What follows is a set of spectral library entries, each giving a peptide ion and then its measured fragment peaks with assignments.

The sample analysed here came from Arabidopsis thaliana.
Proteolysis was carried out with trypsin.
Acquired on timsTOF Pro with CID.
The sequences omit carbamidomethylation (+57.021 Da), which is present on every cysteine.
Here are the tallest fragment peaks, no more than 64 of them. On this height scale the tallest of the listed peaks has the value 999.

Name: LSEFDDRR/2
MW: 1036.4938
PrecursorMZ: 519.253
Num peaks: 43
281.16 10
291.16 11
312.16 12 b3-H2O+
325.15 11
330.17 20 b3+
331.23 120 y2+
346.17 11 y5-NH3++
404.23 18
442.22 10
446.25 12 y3+
482.26 19
501.25 23
504.25 21
510.27 15
544.26 48 y4-NH3+
561.29 25 y4+
568.76 10
594.22 12
648.32 13
680.33 10
691.32 47 y5-NH3+
691.34 41
707.32 14
708.30 11
708.35 21 y5+
708.36 10
767.32 28
776.35 10
777.37 11
804.36 10
820.38 64 y6-NH3+
837.40 70 y6+
838.39 14
864.40 48
881.41 22
889.40 30
906.45 10
907.39 48 y7-NH3+
907.40 114
907.43 20
924.43 144 y7+
1019.50 76
1037.51 999 precursor+
Confidence in the match: 95%

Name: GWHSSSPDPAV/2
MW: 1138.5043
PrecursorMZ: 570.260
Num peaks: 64
258.11 37
263.11 32
266.12 35
286.18 37 y3+
363.15 43
379.59 33
381.17 41 b3+
391.20 35
401.17 41
404.67 43
409.65 61
414.72 42
422.20 36
453.71 34
467.20 49 b9-H2O++
468.20 43 b4+
474.19 46
477.21 52
498.26 35 y5+
499.24 34
502.73 60
503.33 33
512.23 107
530.22 49
542.20 73
553.19 52
553.24 35
558.33 36
562.32 36
564.31 72
576.33 40
579.37 35
588.36 66
611.25 83
611.27 50
615.21 31
619.40 33
624.26 92 b6-H2O+
624.27 78
630.34 35
642.27 77 b6+
642.30 74
643.33 48
651.38 38
653.36 34
660.28 32
664.68 50
688.40 38
690.38 42
723.38 38
792.36 48
792.90 45
823.36 64
836.35 43 b8-H2O+
837.39 31
854.36 999 b8+
880.37 55
881.36 45
897.01 31
934.42 152
951.40 76 b9+
1012.46 41
1022.48 39
1023.45 90
Confidence in the match: 99%